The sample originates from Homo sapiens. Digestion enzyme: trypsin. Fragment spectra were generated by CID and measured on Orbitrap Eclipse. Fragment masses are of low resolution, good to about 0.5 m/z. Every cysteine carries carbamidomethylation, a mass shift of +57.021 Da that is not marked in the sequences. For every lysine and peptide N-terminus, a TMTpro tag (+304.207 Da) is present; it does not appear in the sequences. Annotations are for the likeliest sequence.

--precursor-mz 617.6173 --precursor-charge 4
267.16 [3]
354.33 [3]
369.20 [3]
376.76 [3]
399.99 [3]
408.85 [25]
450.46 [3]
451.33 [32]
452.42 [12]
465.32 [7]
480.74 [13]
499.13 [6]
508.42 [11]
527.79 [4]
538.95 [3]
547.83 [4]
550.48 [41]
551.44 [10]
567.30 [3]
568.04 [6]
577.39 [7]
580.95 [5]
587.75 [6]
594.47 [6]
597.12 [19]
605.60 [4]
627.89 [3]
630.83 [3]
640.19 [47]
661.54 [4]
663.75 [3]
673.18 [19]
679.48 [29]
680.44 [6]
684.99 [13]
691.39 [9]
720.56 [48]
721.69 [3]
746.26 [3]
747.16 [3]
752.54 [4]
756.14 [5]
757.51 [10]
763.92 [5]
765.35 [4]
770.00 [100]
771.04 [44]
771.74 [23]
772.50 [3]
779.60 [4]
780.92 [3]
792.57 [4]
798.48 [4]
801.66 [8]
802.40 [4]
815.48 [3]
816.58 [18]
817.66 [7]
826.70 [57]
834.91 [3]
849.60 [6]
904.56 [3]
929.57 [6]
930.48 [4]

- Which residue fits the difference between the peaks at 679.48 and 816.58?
  The peaks are 137.10 apart, matching histidine (H) with residue mass 137.06.

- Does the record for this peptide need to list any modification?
  No reportable modification.

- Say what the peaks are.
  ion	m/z
y4(2+)	408.85
y1	451.33
y1+i	452.42
y2	550.48
y2+i	551.44
b11(3+)	597.12
b12(3+)	640.19
b13(3+)	673.18
y3	679.48
y3+i	680.44
b7(2+)	684.99
b8(2+)	720.56
b9(2+)	770.00
y4	816.58
y4+i	817.66
b10(2+)	826.70
y5	929.57
y5+i	930.48

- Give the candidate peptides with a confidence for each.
  KMEGVTNAVLHEVK
P(correct): 0.99
Runners-up: none found

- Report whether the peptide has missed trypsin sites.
  Missed after K1; count 1.

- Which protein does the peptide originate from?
  Alpha-ketoglutarate-dependent dioxygenase FTO (FTO, Q9C0B1), residues 409 to 422.

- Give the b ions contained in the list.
  b7, b8, b9, b10, b11, b12 and b13.

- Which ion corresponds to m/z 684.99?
  The peak at m/z 684.99 is assigned to b7(2+), which represents the first 7 residues (KMEGVTN), charge 2+.